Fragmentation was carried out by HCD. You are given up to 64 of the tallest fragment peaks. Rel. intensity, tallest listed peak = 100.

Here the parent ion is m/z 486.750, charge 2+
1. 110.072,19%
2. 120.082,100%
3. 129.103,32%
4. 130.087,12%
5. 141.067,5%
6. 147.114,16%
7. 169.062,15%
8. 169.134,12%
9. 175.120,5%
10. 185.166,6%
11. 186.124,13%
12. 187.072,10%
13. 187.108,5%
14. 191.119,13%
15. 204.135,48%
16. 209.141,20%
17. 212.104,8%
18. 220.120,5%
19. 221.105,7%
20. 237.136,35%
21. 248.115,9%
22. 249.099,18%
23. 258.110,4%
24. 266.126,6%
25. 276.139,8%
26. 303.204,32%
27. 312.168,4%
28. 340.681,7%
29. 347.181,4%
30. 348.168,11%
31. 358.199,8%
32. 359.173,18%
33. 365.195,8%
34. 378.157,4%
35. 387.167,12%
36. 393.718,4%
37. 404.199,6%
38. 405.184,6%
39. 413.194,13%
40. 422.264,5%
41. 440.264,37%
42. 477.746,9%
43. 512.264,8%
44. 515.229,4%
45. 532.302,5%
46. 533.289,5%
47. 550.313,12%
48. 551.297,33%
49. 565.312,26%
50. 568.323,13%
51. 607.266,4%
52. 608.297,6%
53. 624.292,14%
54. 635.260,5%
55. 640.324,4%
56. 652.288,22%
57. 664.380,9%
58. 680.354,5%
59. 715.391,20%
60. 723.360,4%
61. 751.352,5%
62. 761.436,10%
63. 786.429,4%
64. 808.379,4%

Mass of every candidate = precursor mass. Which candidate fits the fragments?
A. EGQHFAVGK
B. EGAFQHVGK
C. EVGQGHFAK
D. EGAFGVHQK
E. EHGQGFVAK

Choose B, EGAFQHVGK. Count the b and y ions that match: 6 for A, 11 for B, 1 for C, 9 for D and 1 for E.

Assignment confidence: 99%
Peaks accounted for: 110.072 = Imm-H, 120.082 = Imm-F, 129.103 = y1-18, 130.087 = y1-17, 147.114 = y1, 169.062 = b2-18, 186.124 = y2-18, 187.072 = b2, 187.108 = y2-17, 204.135 = y2, 209.141 = int(HV-28), 237.136 = int(HV), 258.110 = b3, 266.126 = int(QH), 303.204 = y3, 358.199 = y6^2+, 365.195 = int(QHV), 387.167 = b4-18, 393.718 = y7^2+, 413.194 = int(FQH), 440.264 = y4, 477.746 = precursor-18^2+, 512.264 = int(FQHV), 515.229 = b5-18, 551.297 = y5-17, 568.323 = y5, 652.288 = b6-18, 715.391 = y6, 751.352 = b7-18, 786.429 = y7, 808.379 = b8-18